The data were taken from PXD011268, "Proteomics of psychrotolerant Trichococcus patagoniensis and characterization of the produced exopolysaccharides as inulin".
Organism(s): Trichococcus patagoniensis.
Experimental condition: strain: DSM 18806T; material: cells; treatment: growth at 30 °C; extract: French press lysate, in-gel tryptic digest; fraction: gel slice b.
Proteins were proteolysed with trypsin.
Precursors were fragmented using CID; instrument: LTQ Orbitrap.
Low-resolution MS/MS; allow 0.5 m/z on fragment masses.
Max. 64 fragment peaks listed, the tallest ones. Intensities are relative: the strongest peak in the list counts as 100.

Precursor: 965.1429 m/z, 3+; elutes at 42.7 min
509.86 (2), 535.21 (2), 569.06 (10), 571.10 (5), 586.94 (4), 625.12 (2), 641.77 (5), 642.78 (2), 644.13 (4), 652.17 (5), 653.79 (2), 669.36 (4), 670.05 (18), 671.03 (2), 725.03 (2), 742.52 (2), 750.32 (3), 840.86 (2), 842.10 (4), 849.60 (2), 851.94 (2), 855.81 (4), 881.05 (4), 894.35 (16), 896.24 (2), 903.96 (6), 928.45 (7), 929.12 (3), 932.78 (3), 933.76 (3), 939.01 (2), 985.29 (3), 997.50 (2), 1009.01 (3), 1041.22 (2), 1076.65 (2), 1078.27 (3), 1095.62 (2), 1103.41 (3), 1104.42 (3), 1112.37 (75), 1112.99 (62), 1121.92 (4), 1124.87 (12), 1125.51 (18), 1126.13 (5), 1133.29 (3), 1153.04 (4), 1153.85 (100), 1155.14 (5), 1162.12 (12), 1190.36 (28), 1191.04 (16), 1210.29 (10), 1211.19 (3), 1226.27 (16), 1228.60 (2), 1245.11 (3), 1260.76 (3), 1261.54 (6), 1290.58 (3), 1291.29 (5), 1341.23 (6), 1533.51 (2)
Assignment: ALEEAGVPTISVEDVTGFPEM[+15.9949]MDGRVK (45%) / ALEEAGVPTISVEDVTGFPEMM[+15.9949]DGRVK (45%)
The fragments leave the site open.
Protein: Bifunctional purine biosynthesis protein PurH (purH, A0A2T5III6)
Neutral mass: 2892.407 Da
Identified fragments for the first candidate: 1112.37 y(20)++, 1190.36 y(22)++, 670.05 y(18)-H2O+++ or b(7), 1226.27 y(23)++, 1162.12 y(21)++, 1290.58 y(24)++